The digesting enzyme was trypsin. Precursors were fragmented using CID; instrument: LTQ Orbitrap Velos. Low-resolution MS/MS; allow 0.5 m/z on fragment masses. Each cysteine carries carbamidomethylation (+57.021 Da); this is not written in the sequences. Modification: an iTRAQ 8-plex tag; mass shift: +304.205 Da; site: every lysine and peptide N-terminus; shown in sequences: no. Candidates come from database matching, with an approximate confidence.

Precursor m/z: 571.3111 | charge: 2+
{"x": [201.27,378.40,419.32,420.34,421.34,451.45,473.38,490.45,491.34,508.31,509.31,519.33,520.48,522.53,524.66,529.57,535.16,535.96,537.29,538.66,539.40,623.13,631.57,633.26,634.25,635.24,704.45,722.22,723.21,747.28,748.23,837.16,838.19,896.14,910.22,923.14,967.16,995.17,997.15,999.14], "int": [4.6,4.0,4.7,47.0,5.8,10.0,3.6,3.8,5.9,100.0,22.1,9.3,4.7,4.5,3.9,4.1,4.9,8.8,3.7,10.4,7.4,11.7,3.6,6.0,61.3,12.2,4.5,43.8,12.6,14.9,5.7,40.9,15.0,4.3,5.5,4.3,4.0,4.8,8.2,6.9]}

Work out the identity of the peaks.
y4 = 508.31, y5 +D = 623.13, y6 +V = 722.22, b1 +D = 420.34, b2 +V = 519.33, b3 +D = 634.25, b4 +L = 747.28, b5 +Y = 910.22, b1 isotope = 421.34, y4 isotope = 509.31, b3 isotope = 635.24, y6 isotope = 723.21, b4 isotope = 748.23

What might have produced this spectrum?
DVDLYGR [high, 99%]